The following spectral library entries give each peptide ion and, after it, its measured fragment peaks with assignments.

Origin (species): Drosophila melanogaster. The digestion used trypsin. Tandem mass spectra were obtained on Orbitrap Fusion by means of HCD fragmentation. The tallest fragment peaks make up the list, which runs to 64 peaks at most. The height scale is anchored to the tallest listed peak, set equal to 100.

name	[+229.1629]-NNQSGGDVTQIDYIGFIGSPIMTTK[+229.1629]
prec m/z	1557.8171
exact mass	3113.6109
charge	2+
m/z           intensità [%] assegnazione
=========================================
3168.53       14
2239.93       21
1621.77       18            b13
1555.51       16
1491.57       16
1465.59       15
1458.70       47            b12
1433.80       18
1380.77       39            y11
1230.59       32            b10
1176.69       14            y9
1134.52       14
1102.53       21            b9
1095.81       19
1093.28       13
1085.51       15            b9-NH3
1063.60       51            y8
1006.58       13            y7
1001.49       20            b8
919.55        64            y6
902.42        100           b7
730.37        21            b5
729.44        13
709.41        58            y4
691.36        13
673.34        24            b4
586.31        33            b3
583.78        14
578.37        39            y3
558.32        24            a3
513.06        11
511.55        15
477.32        39            y2
458.26        17            b2
376.28        41            y1
368.34        12
344.21        28            b1
316.53        13
307.06        11
281.23        12
264.52        12
263.74        12
241.08        13
230.17        98            whole tag
227.97        27
227.96        38
217.77        13
204.09        27
202.45        11
183.15        17
171.03        11
166.98        12
138.05        25
136.08        12            imm. Y
Posterior probability: 0.99

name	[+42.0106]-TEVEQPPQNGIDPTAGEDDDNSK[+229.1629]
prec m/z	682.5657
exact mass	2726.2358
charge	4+
m/z           intensità [%] assegnazione
=========================================
1179.53       11            y9
1108.49       15            y8
963.49        14
922.43        13            y6
906.48        7
905.41        9             y6-NH3
821.46        13
807.40        11            y5
791.44        14
790.38        6             y5-NH3
722.35        44
705.32        7
692.38        13            y4
689.32        7             y11^2
675.35        6             y4-NH3
662.40        33
625.29        6             internal PQNGID
607.32        13            internal PPQNGI
591.37        45
579.32        7
577.35        29            y3
574.34        10
560.32        10            y3-NH3
494.23        16            internal PPQNG
463.31        100           y2
459.19        6
445.30        7             y2-H2O
437.21        6             internal PPQN
402.16        15
376.27        62            y1
374.17        14
373.14        6             internal AGED
372.18        21            b3
344.18        9             a3
323.17        9             internal QPP
314.13        6             internal DPT
303.10        12
302.10        17            internal GED
296.12        16            internal DPT-H2O
275.10        9
273.11        18            b2
272.12        12
258.11        12            internal EQ
255.10        76            b2-H2O
245.08        10            internal ED
240.10        10            internal EQ-H2O
230.17        35            whole tag
229.12        9             internal EV
227.96        17
226.12        7             internal QP
213.09        6             internal DP
211.11        7             internal EV-H2O
203.07        6
199.11        6             internal PT
190.05        9
187.07        12            internal GE
185.09        10            internal DP-CO
185.06        7
183.11        7
181.10        17            internal PT-H2O
173.06        14
171.11        10            internal GI
144.07        12            b1
136.08        14
Posterior probability: 0.99

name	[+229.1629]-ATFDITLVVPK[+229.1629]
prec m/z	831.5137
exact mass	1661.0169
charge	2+
m/z           intensità [%] assegnazione
=========================================
1456.66       4
1325.62       4
1238.58       3
1189.70       10            b9
1090.63       29            b8
1072.63       4             b8-H2O
1062.64       3             a8
1023.49       3
1019.58       6
1018.58       4
991.57        43            b7
973.55        18            b7-H2O
963.57        6             a7
947.54        4
922.44        4
919.51        12
885.60        5             y6
878.48        46            b6
860.47        11            b6-H2O
834.45        4
806.42        39
784.55        4             y5
777.43        26            b5
749.44        3             a5
718.36        8
692.38        13
671.46        4             y4
664.35        80            b4
628.34        14
621.34        11
592.37        4
589.29        6
578.28        3
572.40        17            y3
549.32        6             b3
543.34        3
521.33        4             a3
473.33        100           y2
460.26        5
458.28        7
439.74        6
402.25        14            b2
376.27        28            y1
374.26        6             a2
345.20        7
342.20        4
301.21        17            b1
290.15        6
273.21        11            a1
273.12        4
243.13        8
230.17        60            whole tag
227.96        7
215.14        6             internal IT
186.09        3
176.16        3
175.12        33
173.15        3
159.09        9
158.09        5
155.08        4
136.08        17
120.08        13            imm. F
110.07        15
Posterior probability: 0.99

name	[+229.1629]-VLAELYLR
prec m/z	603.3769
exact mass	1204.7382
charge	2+
m/z           intensità [%] assegnazione
=========================================
1051.63       18
1050.62       12
1047.62       43
976.58        15
918.55        16            b6
877.51        27            y7
861.41        23
764.43        15            y6
760.61        7
755.49        56            b5
659.34        14
642.40        86            b4
564.35        24            y4
513.36        9             b3
506.32        7
485.28        7
447.31        6
442.32        18            b2
434.24        6             y3-NH3
419.23        7
417.25        11
413.24        6
403.65        6
376.27        29
362.63        7
348.19        8
345.20        23
344.17        7
332.16        47
329.24        19            b1
327.14        6
314.17        14            internal LAE
314.15        43
301.24        20            a1
277.15        15
272.16        30
271.18        14            y2-NH3
249.16        8
248.18        15
235.11        8
233.16        14
230.17        100           whole tag
229.73        8
227.96        35
205.78        6
203.36        6
201.89        6
198.62        7
190.79        6
188.16        9
185.09        21
175.16        7
175.12        65            y1
169.51        6
167.08        33
159.09        29
159.08        44
158.09        18            y1-NH3
137.36        6
136.08        65            imm. Y
132.08        6
120.08        44
115.09        8
110.07        7
Posterior probability: 0.99

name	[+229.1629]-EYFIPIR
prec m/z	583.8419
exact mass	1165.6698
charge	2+
m/z           intensità [%] assegnazione
=========================================
1012.56       23
1011.56       18
1008.55       39
994.54        2
992.56        3             b6
991.52        2
937.51        9
844.40        2
836.09        2
808.47        30            y6
782.43        44            b4
754.43        11            a4
746.93        2
669.34        100           b3
645.41        8             y5
641.35        25            a3
597.31        3
522.28        50            b2
512.22        2
511.22        4
501.40        2
498.34        4             y4
494.28        8             a2
484.22        3
483.22        3
481.31        2             y4-NH3
431.58        2
385.26        23            y3
368.23        36            y3-NH3
368.16        2
367.16        4
364.15        3
359.21        24            b1
331.22        13            a1
311.14        6             internal YF
293.11        4
288.20        3             y2
283.14        5             internal YF-CO
271.18        11            y2-NH3
255.14        3
253.03        2
230.17        23            whole tag
228.17        4
227.97        3
227.96        6
211.14        16            internal IP
204.10        2
188.16        6
186.15        2
183.97        2
183.15        21            internal IP-CO
176.16        2
175.16        2
175.12        72            y1
174.09        2
173.15        3
158.09        9             y1-NH3
156.34        2
150.61        2
136.08        5             imm. Y
120.08        18            imm. F
116.07        4
115.09        4
112.09        4             imm. R-NH3
Posterior probability: 0.99